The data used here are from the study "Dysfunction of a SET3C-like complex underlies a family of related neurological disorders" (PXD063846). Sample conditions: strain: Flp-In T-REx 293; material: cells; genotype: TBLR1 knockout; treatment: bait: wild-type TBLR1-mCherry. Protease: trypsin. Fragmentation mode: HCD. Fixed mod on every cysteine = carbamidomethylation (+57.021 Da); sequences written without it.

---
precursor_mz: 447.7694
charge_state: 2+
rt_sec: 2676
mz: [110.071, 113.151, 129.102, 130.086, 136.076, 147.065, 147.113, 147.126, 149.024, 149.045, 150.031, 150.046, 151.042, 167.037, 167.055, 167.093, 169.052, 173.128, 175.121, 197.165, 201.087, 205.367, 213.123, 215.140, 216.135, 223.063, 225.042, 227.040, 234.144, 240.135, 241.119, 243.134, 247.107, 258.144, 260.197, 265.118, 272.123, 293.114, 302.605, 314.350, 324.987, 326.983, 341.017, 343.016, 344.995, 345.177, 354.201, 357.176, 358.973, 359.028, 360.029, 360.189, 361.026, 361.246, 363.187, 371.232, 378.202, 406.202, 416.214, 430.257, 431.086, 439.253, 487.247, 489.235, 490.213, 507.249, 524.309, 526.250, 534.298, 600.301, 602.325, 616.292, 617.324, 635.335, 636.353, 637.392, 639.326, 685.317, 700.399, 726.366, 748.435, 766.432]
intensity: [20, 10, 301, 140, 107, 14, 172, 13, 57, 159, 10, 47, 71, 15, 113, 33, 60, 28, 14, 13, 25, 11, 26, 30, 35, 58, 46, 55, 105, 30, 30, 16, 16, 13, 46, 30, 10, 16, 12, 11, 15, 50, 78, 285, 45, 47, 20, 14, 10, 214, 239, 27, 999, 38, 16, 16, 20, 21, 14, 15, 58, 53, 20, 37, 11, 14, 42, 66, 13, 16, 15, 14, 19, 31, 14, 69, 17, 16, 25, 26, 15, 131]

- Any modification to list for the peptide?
  No modifications to list.

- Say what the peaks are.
  m/z 129.102: y1-H2O
m/z 130.086: y1-NH3
m/z 136.076: immonium Y
m/z 147.113: y1
m/z 240.135: b2-H2O
m/z 241.119: b2-NH3
m/z 258.144: b2
m/z 260.197: y2
m/z 354.201: b3-NH3
m/z 361.246: y3
m/z 371.232: b3
m/z 378.202: int IYT
m/z 439.253: prec-NH3^2
m/z 507.249: int EIYT
m/z 524.309: y4
m/z 534.298: b4
m/z 617.324: b5-H2O
m/z 635.335: b5
m/z 637.392: y5
m/z 748.435: b6
m/z 766.432: y6

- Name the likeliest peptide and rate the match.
  KEIYTIK
ID confidence: confident

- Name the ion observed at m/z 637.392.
  The m/z 637.392 peak is y5, meaning the last 5 residues (IYTIK), charge 1+.